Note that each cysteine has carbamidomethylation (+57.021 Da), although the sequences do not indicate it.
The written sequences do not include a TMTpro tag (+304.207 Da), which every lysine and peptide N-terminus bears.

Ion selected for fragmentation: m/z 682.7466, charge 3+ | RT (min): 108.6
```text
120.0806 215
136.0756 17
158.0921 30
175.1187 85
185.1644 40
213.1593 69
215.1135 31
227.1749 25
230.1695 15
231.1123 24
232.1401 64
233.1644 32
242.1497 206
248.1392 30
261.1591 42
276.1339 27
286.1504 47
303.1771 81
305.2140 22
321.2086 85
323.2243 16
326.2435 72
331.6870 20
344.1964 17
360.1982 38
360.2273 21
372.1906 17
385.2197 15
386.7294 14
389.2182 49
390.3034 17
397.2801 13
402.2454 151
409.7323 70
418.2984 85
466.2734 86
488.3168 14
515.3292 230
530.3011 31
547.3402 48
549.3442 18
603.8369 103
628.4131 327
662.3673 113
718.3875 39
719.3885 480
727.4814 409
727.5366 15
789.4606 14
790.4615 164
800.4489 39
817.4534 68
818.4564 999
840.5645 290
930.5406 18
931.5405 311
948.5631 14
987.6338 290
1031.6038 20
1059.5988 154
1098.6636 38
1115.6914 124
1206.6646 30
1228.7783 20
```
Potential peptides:
- IEDGVLQFLVLLVAGR	near certain
Mods: only the fixed ones
Chemical formula: C89[13C]7H161N21[15N]2O25
Calculated mass: 2045.2210 Da
Mass error: -1.5 ppm
Backbone bonds with an ion: 15 of 15
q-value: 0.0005
Source protein: Collagen alpha-3(VI) chain (COL6A3, P12111)
Position in protein: 936-951
Observed mass: 2045.218 Da
Annotated peaks: 120.0806 = immonium F | 158.0921 = y1-NH3 | 175.1187 = y1 | 185.1644 = internal VL-CO | 213.1593 = internal VL | 215.1135 = y2-NH3 | 227.1749 = internal LL | 232.1401 = y2 | 233.1644 = internal FL-CO | 242.1497 = internal LQ | 248.1392 = internal QF-CO | 261.1591 = internal FL | 276.1339 = internal QF | 286.1504 = y3-NH3 | 303.1771 = y3 | 305.2140 = whole tag | 326.2435 = internal LVL | 360.2273 = internal FLV | 385.2197 = y4-NH3 | 389.2182 = internal LQF | 390.3034 = a1 | 397.2801 = internal LLVA | 402.2454 = y4 | 418.2984 = b1 | 515.3292 = y5 | 547.3402 = b2 | 628.4131 = y6 | 662.3673 = b3 | 719.3885 = b4 | 727.4814 = y7 | 790.4615 = a5 | 800.4489 = b5-H2O | 818.4564 = b5 | 840.5645 = y8 | 931.5405 = b6 | 987.6338 = y9 | 1031.6038 = a7 | 1059.5988 = b7 | 1098.6636 = y10-NH3 | 1115.6914 = y10 | 1206.6646 = b8 | 1228.7783 = y11

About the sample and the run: Species of origin: Homo sapiens. enzyme=trypsin. Acquired on Orbitrap Exploris 480 with HCD.